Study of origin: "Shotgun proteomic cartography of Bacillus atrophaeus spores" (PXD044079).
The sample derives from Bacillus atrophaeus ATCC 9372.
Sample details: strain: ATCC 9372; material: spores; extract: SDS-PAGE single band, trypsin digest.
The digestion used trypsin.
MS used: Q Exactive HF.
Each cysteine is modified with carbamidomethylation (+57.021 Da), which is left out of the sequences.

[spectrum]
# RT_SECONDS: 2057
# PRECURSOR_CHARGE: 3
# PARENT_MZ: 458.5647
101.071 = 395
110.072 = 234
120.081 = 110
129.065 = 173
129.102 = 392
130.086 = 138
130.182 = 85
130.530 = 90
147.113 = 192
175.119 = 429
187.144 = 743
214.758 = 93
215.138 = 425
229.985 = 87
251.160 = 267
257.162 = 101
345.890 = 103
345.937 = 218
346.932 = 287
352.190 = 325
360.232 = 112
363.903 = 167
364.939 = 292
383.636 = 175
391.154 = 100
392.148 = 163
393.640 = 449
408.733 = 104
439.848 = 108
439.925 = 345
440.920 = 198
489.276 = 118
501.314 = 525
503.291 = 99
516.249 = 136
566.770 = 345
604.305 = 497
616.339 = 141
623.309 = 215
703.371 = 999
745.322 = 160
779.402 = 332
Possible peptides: {"GALTDHYDPTKR": "99%"}
Mods: none
Bond coverage: 7 of 11
Source protein: Metal-dependent protease/peptidase (BATR1942_13490, A0ABM5M0E6)
Residues: 62-73
Protein's organism: Bacillus atrophaeus
Stretches of unproven order: G1-A2, D5-H6, P9-K11
Fragment ions:
501.314 y4
175.119 y1
101.071 a2
566.770 y9++
779.402 y6
251.160 y4++
110.072 Imm-H
623.309 y10++
129.065 b2
616.339 y5
516.249 y8++